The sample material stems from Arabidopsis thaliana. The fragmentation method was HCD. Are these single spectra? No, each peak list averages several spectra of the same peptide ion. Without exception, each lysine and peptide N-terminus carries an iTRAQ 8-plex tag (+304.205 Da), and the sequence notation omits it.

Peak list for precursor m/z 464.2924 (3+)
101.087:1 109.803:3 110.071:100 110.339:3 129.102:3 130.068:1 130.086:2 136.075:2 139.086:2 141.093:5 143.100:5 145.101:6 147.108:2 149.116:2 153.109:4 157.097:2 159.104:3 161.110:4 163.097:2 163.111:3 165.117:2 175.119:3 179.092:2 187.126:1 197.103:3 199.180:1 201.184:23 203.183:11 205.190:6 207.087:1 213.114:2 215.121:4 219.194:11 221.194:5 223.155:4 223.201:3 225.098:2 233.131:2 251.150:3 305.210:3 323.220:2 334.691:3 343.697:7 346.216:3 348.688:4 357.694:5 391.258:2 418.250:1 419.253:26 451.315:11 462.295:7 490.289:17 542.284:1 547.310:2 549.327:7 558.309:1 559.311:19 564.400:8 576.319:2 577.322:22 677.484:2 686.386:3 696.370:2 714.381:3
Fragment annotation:
451.315: y1 +K
564.400: y2 +L
677.484: y3 +L
419.253: b1 +N
490.289: b2 +A
577.322: b3 +S
714.381: b4 +H
357.694: b4++
559.311: b3-H2O
696.370: b4-H2O
348.688: b4-H2O++
391.258: a1
462.295: a2
549.327: a3
686.386: a4
197.103: internal SH-CO
207.087: internal SH-H2O
223.155: internal HL-CO
225.098: internal SH
251.150: internal HL
110.071: imm(H)
305.210: tag ion
Top hit: NASHLLK (0.99)
Molecular formula: C48[13C]14H107N17[15N]2O16
Calculated mass: 1389.8554 Da
Cleavages seen: 6 of 6
Taxon: Arabidopsis thaliana